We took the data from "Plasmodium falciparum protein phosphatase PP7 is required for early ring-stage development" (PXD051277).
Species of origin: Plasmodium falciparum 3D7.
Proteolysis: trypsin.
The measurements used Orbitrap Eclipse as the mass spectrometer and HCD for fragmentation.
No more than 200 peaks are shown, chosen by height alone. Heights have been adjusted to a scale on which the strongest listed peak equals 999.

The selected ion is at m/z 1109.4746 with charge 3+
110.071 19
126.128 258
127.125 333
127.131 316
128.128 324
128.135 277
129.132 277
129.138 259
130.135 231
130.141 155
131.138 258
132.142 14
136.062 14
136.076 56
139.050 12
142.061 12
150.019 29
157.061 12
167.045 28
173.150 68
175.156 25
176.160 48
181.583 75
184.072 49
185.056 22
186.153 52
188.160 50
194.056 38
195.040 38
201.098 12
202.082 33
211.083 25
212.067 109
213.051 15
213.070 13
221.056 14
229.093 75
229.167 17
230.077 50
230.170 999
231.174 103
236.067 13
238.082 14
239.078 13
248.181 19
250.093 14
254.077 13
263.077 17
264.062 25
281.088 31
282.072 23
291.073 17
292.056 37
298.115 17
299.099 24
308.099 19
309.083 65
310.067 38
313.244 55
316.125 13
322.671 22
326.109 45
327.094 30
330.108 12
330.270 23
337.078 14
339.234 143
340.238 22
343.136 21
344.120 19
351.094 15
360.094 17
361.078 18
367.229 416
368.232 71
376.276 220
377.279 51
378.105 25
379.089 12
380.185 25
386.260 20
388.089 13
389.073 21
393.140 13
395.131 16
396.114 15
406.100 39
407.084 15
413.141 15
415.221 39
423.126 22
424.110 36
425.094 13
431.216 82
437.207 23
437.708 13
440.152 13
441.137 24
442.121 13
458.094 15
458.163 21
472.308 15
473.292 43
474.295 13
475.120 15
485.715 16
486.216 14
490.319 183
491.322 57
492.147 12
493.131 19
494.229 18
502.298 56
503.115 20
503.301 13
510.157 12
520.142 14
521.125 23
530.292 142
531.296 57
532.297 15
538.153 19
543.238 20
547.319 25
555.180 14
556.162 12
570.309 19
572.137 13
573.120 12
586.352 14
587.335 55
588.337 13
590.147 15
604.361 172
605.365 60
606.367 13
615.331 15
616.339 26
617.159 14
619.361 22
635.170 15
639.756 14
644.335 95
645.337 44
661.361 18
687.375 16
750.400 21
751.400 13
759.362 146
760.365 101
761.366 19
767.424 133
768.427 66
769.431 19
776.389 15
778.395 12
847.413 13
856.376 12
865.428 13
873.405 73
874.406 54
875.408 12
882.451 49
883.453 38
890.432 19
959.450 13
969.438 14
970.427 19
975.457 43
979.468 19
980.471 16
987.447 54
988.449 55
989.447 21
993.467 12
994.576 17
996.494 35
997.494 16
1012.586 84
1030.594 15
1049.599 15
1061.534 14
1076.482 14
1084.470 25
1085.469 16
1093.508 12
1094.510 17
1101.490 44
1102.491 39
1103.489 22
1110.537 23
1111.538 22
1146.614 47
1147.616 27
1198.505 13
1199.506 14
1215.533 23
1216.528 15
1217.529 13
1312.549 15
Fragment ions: 376.28 = y1 +K(tmt) | 490.32 = y2 +N | 604.36 = y3 +N | 767.42 = y4 +Y | 882.45 = y5 +D | 996.49 = y6 +N | 367.23 = b1 +(tmt)-H | 530.29 = b2 +Y | 644.34 = b3 +N | 322.67 = b3 2+ | 759.36 = b4 +D | 380.19 = b4 2+ | 873.41 = b5 +N | 437.21 = b5 2+ | 987.45 = b6 +N | 494.23 = b6 2+ | 1101.49 = b7 +N | 1215.53 = b8 +N | 472.31 = y2-H2O | 473.29 = y2-NH3 | 586.35 = y3-H2O | 587.34 = y3-NH3 | 750.40 = y4-NH3 | 865.43 = y5-NH3 | 979.47 = y6-NH3 | 1093.51 = y7-NH3 | 856.38 = b5-NH3 | 969.44 = b6-H2O | 970.43 = b6-NH3 | 485.72 = b6-NH3 2+ | 1084.47 = b7-NH3 | 1198.51 = b8-NH3 | 1312.55 = b9-NH3 | 339.23 = a1 | 502.30 = a2 | 616.34 = a3 | 959.45 = a6 | 184.07 = internal NS-H2O | 201.10 = internal NN-CO | 202.08 = internal NS | 229.09 = internal NN | 230.08 = internal ND | 298.12 = internal NNS-H2O | 316.13 = internal NNS | 343.14 = internal NNN | 344.12 = internal NDN | 393.14 = internal YND | 458.16 = internal NDNN | 110.07 = H immonium | 136.08 = Y immonium | 230.17 = intact tag | 126.13 = reporter ion | 127.13 = reporter ion | 127.13 = reporter ion | 128.13 = reporter ion | 128.14 = reporter ion | 129.13 = reporter ion | 129.14 = reporter ion | 130.14 = reporter ion | 130.14 = reporter ion | 131.14 = reporter ion | 132.14 = reporter ion iso1 | 231.17 = intact tag iso1 | 340.24 = a1 iso1 | 368.23 = b1 iso1 | 377.28 = y1 iso1 | 437.71 = b5 2+ iso1 | 474.30 = y2-NH3 iso1 | 486.22 = b6-NH3 2+ iso1 | 491.32 = y2 iso1 | 503.30 = a2 iso1 | 531.30 = b2 iso1 | 532.30 = b2 iso2 | 588.34 = y3-NH3 iso1 | 605.37 = y3 iso1 | 606.37 = y3 iso2 | 645.34 = b3 iso1 | 751.40 = y4-NH3 iso1 | 760.37 = b4 iso1 | 761.37 = b4 iso2 | 768.43 = y4 iso1 | 769.43 = y4 iso2 | 874.41 = b5 iso1 | 875.41 = b5 iso2 | 883.45 = y5 iso1 | 980.47 = y6-NH3 iso1 | 988.45 = b6 iso1 | 989.45 = b6 iso2 | 997.49 = y6 iso1 | 1085.47 = b7-NH3 iso1 | 1102.49 = b7 iso1 | 1103.49 = b7 iso2 | 1199.51 = b8-NH3 iso1 | 1216.53 = b8 iso1 | 1217.53 = b8 iso2
Plausible peptides:
1. (tmt)-HYNDNNNNNNDDNNSNNNNDYNNK(tmt) (99%)
Modifications: a TMT 6/10/11-plex tag on the N-terminus and a TMT 6/10/11-plex tag on K24
Precursor mass error: +0.4 ppm
Source protein: Putative E3 ubiquitin-protein ligase protein PFF1365c (PFF1365c, C6KTB7)
Stretches of unproven order: N9-N18